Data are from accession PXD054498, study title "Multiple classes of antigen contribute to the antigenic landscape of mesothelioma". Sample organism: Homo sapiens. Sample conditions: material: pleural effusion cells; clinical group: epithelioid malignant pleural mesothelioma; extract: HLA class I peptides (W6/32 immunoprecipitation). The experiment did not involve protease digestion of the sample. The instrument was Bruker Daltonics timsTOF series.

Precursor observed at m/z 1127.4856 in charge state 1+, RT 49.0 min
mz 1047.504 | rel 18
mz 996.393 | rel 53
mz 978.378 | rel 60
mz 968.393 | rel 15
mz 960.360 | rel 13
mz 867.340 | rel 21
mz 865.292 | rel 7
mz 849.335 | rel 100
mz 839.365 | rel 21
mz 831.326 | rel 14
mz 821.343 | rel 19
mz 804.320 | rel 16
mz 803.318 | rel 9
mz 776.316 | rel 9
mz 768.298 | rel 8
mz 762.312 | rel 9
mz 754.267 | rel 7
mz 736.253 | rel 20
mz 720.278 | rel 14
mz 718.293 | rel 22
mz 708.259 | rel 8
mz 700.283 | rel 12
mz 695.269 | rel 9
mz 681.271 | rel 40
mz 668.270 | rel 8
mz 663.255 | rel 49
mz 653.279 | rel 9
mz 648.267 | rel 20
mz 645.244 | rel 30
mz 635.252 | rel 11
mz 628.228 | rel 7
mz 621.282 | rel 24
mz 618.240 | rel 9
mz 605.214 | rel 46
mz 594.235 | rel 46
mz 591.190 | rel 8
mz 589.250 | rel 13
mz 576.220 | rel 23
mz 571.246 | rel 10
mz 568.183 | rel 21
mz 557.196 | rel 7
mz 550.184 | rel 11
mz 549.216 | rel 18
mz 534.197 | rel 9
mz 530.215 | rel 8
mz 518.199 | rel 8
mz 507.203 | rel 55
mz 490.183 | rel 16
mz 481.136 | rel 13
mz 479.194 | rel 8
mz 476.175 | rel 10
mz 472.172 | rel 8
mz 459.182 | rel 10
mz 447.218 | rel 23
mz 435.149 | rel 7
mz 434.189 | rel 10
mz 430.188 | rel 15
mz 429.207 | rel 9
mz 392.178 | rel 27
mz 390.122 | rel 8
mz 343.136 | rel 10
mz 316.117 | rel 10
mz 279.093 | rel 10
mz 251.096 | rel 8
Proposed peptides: {"DYIDSSWEL": 0.99}
Elemental formula: C51H70N10O19
Error: -3.1 ppm
Matched intensity: 53%
Cleavages seen: 7 of 8
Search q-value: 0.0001
Order not shown by the fragments: D1-Y2
Annotation:
m/z 251.096: a2
m/z 279.093: b2
m/z 392.178: b3
m/z 429.207: y3-H2O
m/z 447.218: y3
m/z 476.175: int(DSSW)
m/z 490.183: int(SSWE)
m/z 507.203: b4
m/z 576.220: b5-H2O
m/z 594.235: b5
m/z 621.282: y5
m/z 653.279: a6
m/z 663.255: b6-H2O
m/z 681.271: b6
m/z 718.293: y6-H2O
m/z 849.335: b7-H2O
m/z 867.340: b7
m/z 968.393: a8
m/z 978.378: b8-H2O
m/z 996.393: b8